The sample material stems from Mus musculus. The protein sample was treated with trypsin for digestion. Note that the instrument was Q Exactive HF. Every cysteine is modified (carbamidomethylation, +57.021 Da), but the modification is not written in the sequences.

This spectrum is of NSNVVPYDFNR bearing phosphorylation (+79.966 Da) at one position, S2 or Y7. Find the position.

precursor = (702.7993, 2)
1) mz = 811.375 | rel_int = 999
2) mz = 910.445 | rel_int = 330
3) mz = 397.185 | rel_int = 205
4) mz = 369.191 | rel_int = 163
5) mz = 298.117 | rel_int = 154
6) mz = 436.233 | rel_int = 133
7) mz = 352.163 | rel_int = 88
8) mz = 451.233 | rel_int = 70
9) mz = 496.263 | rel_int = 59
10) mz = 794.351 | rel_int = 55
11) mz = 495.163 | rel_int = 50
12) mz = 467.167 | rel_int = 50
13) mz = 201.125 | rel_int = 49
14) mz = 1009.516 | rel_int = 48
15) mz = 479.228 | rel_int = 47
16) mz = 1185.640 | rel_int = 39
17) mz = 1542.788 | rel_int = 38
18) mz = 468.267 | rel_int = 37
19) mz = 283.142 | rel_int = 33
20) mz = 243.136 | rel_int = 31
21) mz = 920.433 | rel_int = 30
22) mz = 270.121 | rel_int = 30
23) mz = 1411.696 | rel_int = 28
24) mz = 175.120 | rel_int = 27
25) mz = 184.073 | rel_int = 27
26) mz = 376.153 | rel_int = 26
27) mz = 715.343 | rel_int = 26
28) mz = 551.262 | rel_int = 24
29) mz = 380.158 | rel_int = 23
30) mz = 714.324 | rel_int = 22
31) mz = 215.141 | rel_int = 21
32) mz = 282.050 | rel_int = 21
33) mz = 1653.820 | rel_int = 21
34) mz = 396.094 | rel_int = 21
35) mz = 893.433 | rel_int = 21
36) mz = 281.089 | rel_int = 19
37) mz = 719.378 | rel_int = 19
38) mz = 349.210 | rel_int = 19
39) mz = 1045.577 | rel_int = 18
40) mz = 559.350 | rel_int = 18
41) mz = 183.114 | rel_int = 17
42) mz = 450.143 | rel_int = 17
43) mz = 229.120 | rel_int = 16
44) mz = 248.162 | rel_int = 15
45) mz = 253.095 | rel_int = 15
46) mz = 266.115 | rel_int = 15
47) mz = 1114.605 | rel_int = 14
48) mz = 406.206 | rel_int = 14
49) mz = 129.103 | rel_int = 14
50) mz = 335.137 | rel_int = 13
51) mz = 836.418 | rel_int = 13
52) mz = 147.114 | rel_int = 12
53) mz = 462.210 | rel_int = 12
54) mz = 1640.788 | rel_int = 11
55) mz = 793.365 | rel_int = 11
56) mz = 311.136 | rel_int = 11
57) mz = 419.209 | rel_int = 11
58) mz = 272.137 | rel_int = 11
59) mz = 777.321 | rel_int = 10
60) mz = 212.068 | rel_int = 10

The modification is on S2: NS[Phospho]NVVPYDFNR. Ion(s) b4 at 495.163, y6 at 811.375 and y7 at 910.445: match for S2, no match for Y7.

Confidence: 90%
Fragment matches: 175.120 (y1); 184.073 (b2-98); 272.137 (y2-17); 282.050 (b2); 298.117 (b3-98); 376.153 (int PYD); 396.094 (b3); 397.185 (b4-98); 419.209 (y3-17); 436.233 (y3); 467.167 (a4); 495.163 (b4); 551.262 (y4); 714.324 (y5); 793.365 (y6-18); 794.351 (y6-17); 811.375 (y6); 910.445 (y7); 1009.516 (y8)